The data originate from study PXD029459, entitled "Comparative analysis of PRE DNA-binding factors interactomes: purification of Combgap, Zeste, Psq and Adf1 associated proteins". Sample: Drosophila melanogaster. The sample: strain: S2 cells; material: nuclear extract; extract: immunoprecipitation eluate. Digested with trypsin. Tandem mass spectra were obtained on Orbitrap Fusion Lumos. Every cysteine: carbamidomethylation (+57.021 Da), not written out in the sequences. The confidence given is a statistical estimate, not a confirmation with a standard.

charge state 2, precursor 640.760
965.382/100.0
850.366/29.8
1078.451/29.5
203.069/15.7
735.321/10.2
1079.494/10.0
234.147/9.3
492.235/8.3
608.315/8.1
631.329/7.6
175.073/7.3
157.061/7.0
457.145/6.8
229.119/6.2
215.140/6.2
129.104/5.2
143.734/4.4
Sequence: SDLDDNEEESK, probability 0.99
PTMs: none
Monoisotopic mass: 1279.5052 Da
Bond coverage: 6 of 10
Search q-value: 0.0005
From protein: SD17909p (Cnx99A, Q86P47)
Protein positions: 642-652
Observed mass: 1279.505 Da
Order taken from the database: S1-D2, N6-E7, S10-K11
Marked peaks: 234.147 y2; 492.235 y4; 735.321 y6; 850.366 y7; 965.382 y8; 1078.451 y9; 203.069 b2; 129.104 y1-H2O; 175.073 a2; 229.119 int. DL